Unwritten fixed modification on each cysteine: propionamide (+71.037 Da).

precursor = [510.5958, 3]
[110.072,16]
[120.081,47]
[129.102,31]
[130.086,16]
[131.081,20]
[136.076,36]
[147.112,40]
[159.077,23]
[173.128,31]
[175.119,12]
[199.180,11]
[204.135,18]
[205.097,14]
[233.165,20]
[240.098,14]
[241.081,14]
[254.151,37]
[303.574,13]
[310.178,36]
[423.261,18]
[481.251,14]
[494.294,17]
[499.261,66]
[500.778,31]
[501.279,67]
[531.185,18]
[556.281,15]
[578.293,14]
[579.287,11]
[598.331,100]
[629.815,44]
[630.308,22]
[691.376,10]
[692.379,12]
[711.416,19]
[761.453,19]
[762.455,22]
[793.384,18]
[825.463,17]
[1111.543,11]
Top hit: ASIFGNDNIVGTHGK (very strong)
Modifications: none
Molecular formula: C66H104N20O22
Calculated monoisotopic mass: 1528.7634 Da
Error: +1.4 ppm
Explained intensity: 54%
Measured neutral mass: 1528.766 Da
Residues whose order the peaks leave open: A1-S2, G5-D7, G11-H13
Annotated peaks:
110.07: immonium H
120.08: immonium F
129.10: y1-H2O
130.09: y1-NH3
131.08: a2
147.11: y1
159.08: b2
204.14: y2
205.10: int FG
254.15: b3-H2O
481.25: y5-H2O
499.26: y5
556.28: y11^2+
598.33: y6
629.82: y12^2+
711.42: y7
825.46: y8
1111.54: y11

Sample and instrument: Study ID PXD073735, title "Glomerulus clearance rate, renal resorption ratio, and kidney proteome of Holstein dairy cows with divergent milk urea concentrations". Material from Bos taurus was analysed. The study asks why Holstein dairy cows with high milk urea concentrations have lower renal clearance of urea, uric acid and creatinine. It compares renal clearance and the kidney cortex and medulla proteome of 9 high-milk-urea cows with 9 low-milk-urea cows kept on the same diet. The sample: strain: German Holstein; material: kidney cortex and medulla; medium: total mixed ration, 15% crude protein. Proteolysis: trypsin. The mass spectrometer used for acquisition was Q Exactive HF.